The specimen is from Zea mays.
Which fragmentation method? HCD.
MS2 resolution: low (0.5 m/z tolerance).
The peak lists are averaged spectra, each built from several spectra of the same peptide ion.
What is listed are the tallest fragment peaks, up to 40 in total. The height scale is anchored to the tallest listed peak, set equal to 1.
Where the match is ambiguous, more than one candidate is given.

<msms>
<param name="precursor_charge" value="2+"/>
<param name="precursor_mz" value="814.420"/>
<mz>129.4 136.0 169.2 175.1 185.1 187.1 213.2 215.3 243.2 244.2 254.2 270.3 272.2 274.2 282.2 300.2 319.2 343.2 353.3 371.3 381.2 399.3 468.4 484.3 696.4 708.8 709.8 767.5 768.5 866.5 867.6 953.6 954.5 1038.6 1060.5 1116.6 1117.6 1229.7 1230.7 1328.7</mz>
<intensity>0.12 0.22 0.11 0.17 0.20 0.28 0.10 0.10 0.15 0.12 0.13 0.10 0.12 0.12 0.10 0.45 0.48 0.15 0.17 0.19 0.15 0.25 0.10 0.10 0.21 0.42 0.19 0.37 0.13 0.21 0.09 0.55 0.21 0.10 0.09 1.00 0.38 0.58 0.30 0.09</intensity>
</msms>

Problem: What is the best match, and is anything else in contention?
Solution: EGLVIYSVAYVDGSR
Reliability: confident, 99%

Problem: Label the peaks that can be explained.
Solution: 169.2 = b2-H2O; 175.1 = y1; 187.1 = b2; 272.2 = a3; 282.2 = b3-H2O; 300.2 = b3; 319.2 = y3; 371.3 = a4; 381.2 = b4-H2O; 399.3 = b4; 468.4 = y9-H2O²⁺; 696.4 = y6; 767.5 = y7; 768.5 = y7 13C; 866.5 = y8; 867.6 = y8 13C; 953.6 = y9; 954.5 = y9 13C; 1116.6 = y10; 1117.6 = y10 13C; 1229.7 = y11; 1230.7 = y11 13C; 1328.7 = y12

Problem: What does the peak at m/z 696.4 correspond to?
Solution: Peak at m/z 696.4, assigned y6: the last 6 residues (YVDGSR), charge 1+.

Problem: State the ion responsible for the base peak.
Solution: The peak at m/z 1116.6 is y10: the last 10 residues (YSVAYVDGSR), charge 1+.